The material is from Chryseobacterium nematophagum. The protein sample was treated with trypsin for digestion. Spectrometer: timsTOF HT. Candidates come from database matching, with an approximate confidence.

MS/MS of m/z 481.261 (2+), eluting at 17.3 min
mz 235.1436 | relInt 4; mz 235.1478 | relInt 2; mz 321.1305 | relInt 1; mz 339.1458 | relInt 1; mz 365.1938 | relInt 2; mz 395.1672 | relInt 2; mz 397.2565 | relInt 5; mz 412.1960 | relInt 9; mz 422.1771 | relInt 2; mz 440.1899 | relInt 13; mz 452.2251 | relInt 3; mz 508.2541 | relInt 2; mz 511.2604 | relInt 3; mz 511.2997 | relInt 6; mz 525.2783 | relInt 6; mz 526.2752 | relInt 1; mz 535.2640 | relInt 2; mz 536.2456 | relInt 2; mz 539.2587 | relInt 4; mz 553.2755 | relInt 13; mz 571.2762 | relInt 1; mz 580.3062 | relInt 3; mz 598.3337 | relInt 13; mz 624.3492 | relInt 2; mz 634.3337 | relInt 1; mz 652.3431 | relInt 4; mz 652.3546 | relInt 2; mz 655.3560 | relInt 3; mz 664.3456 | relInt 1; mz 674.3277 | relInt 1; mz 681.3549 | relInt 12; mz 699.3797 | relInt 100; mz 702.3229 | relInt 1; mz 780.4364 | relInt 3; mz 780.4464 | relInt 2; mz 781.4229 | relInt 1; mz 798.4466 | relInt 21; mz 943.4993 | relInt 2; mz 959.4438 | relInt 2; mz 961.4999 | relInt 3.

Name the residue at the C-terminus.
Residue: lysine (K).

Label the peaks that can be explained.
ion	m/z
y3 +HLK	397.2565
y4 +N	511.2997
y5 +S	598.3337
y6 +T	699.3797
y7 +V	798.4466
b6	702.3229
y7-H2O	780.4364
y7-NH3	781.4229
a2	235.1436
a6	674.3277
internal NHL	365.1938
internal TSNH	440.1899
internal SNHL	452.2251

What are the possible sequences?
YVTSNHLK
ID confidence: 99%

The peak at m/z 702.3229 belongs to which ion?
m/z 702.3229 = b6; the first 6 residues (YVTSNH), charge 1+.

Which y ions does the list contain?
y3, y4, y5, y6 and y7.

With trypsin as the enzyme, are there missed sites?
Count: 0.

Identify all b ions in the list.
b6.